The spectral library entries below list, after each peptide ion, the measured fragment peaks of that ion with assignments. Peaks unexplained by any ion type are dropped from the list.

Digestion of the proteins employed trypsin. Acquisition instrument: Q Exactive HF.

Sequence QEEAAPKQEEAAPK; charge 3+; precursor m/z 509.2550
129.1023;957[y1-H2O] 130.0864;125[y1-NH3] 141.1023;71[internal AP-CO]
147.1128;270[y1] 169.0977;48[internal AP] 173.0930;75[internal EA-CO]
183.0768;36[internal EA-H2O] 201.0872;169[internal EA] 226.1547;686[y2-H2O]
227.1368;38[y2-NH3] 230.1137;93[a2] 240.0981;220[b2-H2O]
241.0814;438[b2-NH3] 244.1654;999[y2] 258.1081;83[b2]
259.0912;41[internal EE] 297.1940;49[y3-H2O] 312.1191;89[internal EEA-H2O]
315.2029;140[y3] 330.1296;47[internal EEA] 354.2125;65[internal PKQ]
369.1391;112[b3-H2O] 370.1244;295[b3-NH3] 386.2415;132[y4]
387.1506;56[b3] 401.1656;30[internal EEAA] 440.1760;324[b4-H2O]
441.1634;169[b4-NH3] 450.7437;52[y8²⁺] 458.1863;38[b4]
499.2693;95[y9²⁺] 511.2139;433[b5-H2O] 515.2811;99[y5]
529.2260;67[b5] 534.7883;33[y10²⁺] 612.2997;63[internal PKQEE]
644.3212;112[y6] 683.3380;89[internal PKQEEA] 726.3732;33[a7]
736.3633;86[b7-H2O] 737.3549;59[b7-NH3] 754.3737;295[b7]
772.3810;226[y7] 900.4809;112[y8] 997.5221;68[y9]
Probability correct: 99%